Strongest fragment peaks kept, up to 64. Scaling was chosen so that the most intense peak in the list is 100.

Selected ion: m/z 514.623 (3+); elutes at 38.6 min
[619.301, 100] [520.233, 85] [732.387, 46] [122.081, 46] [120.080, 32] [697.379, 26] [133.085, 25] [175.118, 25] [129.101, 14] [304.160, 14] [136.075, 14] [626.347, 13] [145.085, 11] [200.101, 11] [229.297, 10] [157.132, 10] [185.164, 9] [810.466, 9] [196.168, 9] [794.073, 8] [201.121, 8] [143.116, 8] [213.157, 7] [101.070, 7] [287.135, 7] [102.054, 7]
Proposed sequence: IAQLEAALLVSEER
Confidence: 99%
Modified residues: none | Calculated mass: 1540.8461 Da | Intensity explained: 67% | Backbone bonds with an ion: 7 of 13 | Taxon: Vibrio cholerae | Neutral mass: 1540.847 Da | Stretches of unproven order: I1-A6, S11-E12
Explained peaks:
101.070 → immonium Q
102.054 → immonium E
157.132 → a2
175.118 → y1
185.164 → internal-LV-28
200.101 → internal-AQ
213.157 → internal-LV
287.135 → y2-17
304.160 → y2
520.233 → y4
619.301 → y5
626.347 → b6
697.379 → b7
732.387 → y6
810.466 → b8

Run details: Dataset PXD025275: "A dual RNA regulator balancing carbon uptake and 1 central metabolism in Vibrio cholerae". The origin of the sample is Vibrio cholerae O1 biovar El Tor str. N16961. Conditions of this sample: material: cell lysate immunoprecipitate; genotype: wild type with empty vector control; treatment: anti-FLAG pull-down; medium: LB; time: mid-log phase. Digestion was done with trypsin. The measurements used Q Exactive Plus as the mass spectrometer and HCD for fragmentation.